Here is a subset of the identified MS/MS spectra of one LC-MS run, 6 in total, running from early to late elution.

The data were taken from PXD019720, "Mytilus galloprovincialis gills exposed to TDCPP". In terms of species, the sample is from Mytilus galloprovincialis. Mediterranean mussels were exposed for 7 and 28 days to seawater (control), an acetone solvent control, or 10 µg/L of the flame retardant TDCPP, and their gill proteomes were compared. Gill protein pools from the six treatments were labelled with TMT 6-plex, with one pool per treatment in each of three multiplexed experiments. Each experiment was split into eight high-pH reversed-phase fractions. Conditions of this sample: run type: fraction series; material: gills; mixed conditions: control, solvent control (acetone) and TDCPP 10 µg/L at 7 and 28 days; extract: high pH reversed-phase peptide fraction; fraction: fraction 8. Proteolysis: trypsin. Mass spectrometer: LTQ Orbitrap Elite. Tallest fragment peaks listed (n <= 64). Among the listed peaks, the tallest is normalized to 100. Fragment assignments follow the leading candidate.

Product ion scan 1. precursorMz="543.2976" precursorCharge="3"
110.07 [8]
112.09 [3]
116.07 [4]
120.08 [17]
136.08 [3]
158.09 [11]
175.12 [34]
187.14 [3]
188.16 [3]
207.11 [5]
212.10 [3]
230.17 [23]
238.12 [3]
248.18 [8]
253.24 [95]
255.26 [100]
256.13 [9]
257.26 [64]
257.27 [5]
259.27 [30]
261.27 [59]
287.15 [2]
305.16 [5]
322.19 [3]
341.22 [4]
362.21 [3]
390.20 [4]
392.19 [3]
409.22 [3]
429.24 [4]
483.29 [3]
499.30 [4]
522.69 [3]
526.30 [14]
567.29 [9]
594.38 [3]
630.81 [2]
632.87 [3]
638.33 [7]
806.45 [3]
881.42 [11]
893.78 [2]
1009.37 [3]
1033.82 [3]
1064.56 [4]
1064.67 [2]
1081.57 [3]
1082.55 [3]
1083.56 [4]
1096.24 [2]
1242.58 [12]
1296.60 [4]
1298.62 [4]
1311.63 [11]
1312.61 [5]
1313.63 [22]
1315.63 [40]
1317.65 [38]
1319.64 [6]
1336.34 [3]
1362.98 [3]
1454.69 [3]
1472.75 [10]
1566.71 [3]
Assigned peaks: 175.12 is y(1), 322.19 is y(2), 409.22 is y(3), 567.29 is y(5), 638.33 is y(6), 881.42 is y(8), 390.20 is b(1), 158.09 is y(1)-NH3, 305.16 is y(2)-NH3, 392.19 is y(3)-NH3, 362.21 is a(1), 112.09 is R-NH3 immonium, 120.08 is F immonium, 230.17 is tag ion
Plausible peptides:
#1 [+229.1629]-C[+57.0215]K[+229.1629]GWASASFR - good, 90%
Modifications: a TMT 6/10/11-plex tag on the N-terminus, carbamidomethylation on C1 and a TMT 6/10/11-plex tag on K2; Monoisotopic mass: 1626.8706 Da; Intensity explained: 18%

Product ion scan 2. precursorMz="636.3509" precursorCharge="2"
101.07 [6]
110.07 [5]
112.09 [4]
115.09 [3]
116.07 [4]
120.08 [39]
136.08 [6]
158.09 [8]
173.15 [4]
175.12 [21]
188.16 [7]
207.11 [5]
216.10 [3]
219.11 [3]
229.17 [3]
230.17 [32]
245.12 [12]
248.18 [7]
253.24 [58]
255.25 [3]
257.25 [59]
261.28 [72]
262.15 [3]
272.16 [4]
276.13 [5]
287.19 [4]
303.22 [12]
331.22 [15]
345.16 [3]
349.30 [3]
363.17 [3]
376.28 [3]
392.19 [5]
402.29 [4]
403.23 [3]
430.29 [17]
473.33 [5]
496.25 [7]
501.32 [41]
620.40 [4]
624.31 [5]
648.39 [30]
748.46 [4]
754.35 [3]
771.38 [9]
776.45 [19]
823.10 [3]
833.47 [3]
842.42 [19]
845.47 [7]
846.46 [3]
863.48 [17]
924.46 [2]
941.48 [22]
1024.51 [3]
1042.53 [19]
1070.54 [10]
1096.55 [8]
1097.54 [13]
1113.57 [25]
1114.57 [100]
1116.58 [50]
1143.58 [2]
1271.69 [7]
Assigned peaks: 175.12 is y(1), 262.15 is y(2), 496.25 is y(4), 624.31 is y(5), 771.38 is y(6), 842.42 is y(7), 941.48 is y(8), 331.22 is b(1), 430.29 is b(2), 501.32 is b(3), 648.39 is b(4), 776.45 is b(5), 863.48 is b(6), 158.09 is y(1)-NH3, 245.12 is y(2)-NH3, 392.19 is y(3)-NH3, 754.35 is y(6)-NH3, 924.46 is y(8)-NH3, 845.47 is b(6)-H2O, 846.46 is b(6)-NH3, 303.22 is a(1), 402.29 is a(2), 473.33 is a(3), 620.40 is a(4), 748.46 is a(5), 1271.69 is p, 345.16 is internal FQS-H2O, 363.17 is internal FQS, 101.07 is Q immonium, 112.09 is R-NH3 immonium, 120.08 is F immonium, 230.17 is tag ion
Plausible peptides:
#1 [+229.1629]-TVAFQSFSR - firm, 99%
Modifications: a TMT 6/10/11-plex tag on the N-terminus; Monoisotopic mass: 1270.6873 Da; Intensity explained: 44%; Protein match: IF rod domain-containing protein (MGAL_10B045472, A0A8B6FYZ0)

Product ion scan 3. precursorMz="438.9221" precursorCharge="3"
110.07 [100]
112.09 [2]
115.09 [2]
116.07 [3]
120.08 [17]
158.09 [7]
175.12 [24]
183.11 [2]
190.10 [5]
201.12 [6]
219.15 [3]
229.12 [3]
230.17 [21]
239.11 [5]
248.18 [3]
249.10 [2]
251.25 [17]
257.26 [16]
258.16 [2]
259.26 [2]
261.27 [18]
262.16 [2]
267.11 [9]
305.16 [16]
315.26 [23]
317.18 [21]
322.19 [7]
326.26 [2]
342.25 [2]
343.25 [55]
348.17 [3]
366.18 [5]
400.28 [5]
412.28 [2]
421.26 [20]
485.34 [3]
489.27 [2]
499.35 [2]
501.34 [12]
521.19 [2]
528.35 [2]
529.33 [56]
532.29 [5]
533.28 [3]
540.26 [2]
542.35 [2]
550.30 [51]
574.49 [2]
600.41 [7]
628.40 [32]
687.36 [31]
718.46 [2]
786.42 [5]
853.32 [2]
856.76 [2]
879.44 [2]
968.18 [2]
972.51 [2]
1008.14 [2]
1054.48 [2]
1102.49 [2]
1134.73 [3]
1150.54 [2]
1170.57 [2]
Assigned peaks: 175.12 is y(1), 322.19 is y(2), 421.26 is y(3), 550.30 is y(4), 687.36 is y(5), 786.42 is y(6), 972.51 is y(7), 343.25 is b(1), 529.33 is b(2), 628.40 is b(3), 158.09 is y(1)-NH3, 305.16 is y(2)-NH3, 532.29 is y(4)-H2O, 533.28 is y(4)-NH3, 315.26 is a(1), 501.34 is a(2), 600.41 is a(3), 201.12 is internal EV-CO, 229.12 is internal EV, 239.11 is internal HE-CO, 249.10 is internal HE-H2O, 267.11 is internal HE, 348.17 is internal VHE-H2O, 366.18 is internal VHE, 110.07 is H immonium, 112.09 is R-NH3 immonium, 120.08 is F immonium, 230.17 is tag ion
Plausible peptides:
#1 [+229.1629]-LWVHEVFR - firm, 99%
Modifications: a TMT 6/10/11-plex tag on the N-terminus; Monoisotopic mass: 1313.7447 Da; Intensity explained: 79%; Protein match: Dynein heavy chain, axonemal (MGAL_10B002920, A0A8B6BVQ6)

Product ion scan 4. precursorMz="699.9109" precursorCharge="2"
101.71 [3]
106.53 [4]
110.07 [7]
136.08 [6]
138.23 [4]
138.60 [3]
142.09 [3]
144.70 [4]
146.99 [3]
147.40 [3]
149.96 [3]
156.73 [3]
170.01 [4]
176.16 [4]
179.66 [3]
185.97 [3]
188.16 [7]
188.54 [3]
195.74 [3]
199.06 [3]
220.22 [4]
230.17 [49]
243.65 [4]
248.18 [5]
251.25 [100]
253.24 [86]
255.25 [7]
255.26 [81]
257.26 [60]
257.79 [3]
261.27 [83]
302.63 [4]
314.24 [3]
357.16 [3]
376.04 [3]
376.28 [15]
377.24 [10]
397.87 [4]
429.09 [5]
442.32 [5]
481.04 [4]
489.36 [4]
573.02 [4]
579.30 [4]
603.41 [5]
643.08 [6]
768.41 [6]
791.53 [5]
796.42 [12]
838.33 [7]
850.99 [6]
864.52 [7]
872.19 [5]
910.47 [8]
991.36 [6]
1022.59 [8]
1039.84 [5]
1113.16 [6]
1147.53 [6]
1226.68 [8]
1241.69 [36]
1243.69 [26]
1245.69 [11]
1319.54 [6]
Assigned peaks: 376.28 is y(1), 489.36 is y(2), 603.41 is y(3), 864.52 is y(6), 1022.59 is y(8), 377.24 is b(1), 796.42 is b(6), 910.47 is b(7), 230.17 is tag ion
Plausible peptides:
#1 [+229.1629]-FTGGGFNLK[+229.1629] - good, 90%
Modifications: a TMT 6/10/11-plex tag on the N-terminus and a TMT 6/10/11-plex tag on K9; Monoisotopic mass: 1397.8073 Da; Intensity explained: 15%; Protein match: Cilia- and flagella-associated protein 58 central coiled coil domain-containing protein (MGAL_10B051439, A0A8B6DNA9)

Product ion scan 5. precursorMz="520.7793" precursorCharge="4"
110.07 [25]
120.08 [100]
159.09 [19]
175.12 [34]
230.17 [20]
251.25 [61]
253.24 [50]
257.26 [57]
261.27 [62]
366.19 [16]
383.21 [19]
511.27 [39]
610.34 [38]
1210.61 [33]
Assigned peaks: 175.12 is y(1), 383.21 is y(3), 511.27 is y(4), 610.34 is y(5), 1210.61 is b(9), 366.19 is y(3)-NH3, 110.07 is H immonium, 120.08 is F immonium, 230.17 is tag ion
Plausible peptides:
#1 [+229.1629]-RTFMGSVSDFIVQHAR - good, 90%
Modifications: a TMT 6/10/11-plex tag on the N-terminus; Monoisotopic mass: 2079.0887 Da; Intensity explained: 57%; Protein match: UspA domain-containing protein (MGAL_10B067044, A0A8B6GA85)

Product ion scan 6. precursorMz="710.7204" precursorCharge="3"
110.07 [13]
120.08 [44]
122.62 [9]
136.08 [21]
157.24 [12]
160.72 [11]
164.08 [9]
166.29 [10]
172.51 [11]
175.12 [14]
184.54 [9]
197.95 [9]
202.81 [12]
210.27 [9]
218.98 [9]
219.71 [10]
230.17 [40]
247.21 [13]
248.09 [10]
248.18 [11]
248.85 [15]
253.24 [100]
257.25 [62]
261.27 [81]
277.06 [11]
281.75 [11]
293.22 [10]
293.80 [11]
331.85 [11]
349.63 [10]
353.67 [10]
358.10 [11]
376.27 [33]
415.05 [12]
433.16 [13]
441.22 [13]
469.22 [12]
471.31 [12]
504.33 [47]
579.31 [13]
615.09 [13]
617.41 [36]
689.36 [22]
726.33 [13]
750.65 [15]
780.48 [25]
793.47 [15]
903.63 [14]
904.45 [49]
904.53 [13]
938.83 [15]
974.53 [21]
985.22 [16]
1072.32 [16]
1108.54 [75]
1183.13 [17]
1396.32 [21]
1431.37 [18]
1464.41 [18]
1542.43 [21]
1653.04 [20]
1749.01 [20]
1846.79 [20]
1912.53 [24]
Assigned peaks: 376.27 is y(1), 504.33 is y(2), 617.41 is y(3), 780.48 is y(4), 689.36 is b(3), 904.45 is b(5), 1108.54 is b(7), 120.08 is F immonium, 136.08 is Y immonium, 230.17 is tag ion
Plausible peptides:
#1 [+229.1629]-IWC[+57.0215]TNFGIEYIQK[+229.1629] - firm, 99%
Modifications: a TMT 6/10/11-plex tag on the N-terminus, carbamidomethylation on C3 and a TMT 6/10/11-plex tag on K13; Monoisotopic mass: 2129.1385 Da; Intensity explained: 30%; Protein match: Peroxidase (MGAL_10B059459, A0A8B6GSJ9)